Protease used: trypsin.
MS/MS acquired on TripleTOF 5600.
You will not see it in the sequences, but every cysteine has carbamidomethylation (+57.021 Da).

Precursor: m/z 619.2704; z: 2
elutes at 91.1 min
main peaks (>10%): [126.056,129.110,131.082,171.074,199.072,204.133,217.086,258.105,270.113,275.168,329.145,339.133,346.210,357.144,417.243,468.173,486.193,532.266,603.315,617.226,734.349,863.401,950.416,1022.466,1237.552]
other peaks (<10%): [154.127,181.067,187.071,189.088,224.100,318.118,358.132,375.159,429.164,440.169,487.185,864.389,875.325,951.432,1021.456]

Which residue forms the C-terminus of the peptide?
The residue is lysine (K).

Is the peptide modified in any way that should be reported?
None.

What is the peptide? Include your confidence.
ESASEMADAAAGK
Confidence in the match: firm, 99%

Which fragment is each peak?
y8 734.349 | y7 603.315 | y10 950.416 | y9 863.401 | y3 275.168 | b2-18 199.072 | b3-18 270.113 | y5 417.243 | int ADAA 329.145 | b5-18 486.193 | y4 346.210 | y2 204.133 | b4-18 357.144 | y6 532.266 | b2 217.086 | int ADA 258.105 | b6-18 617.226 | int AD 187.071 | a2 189.088 | y11 1021.456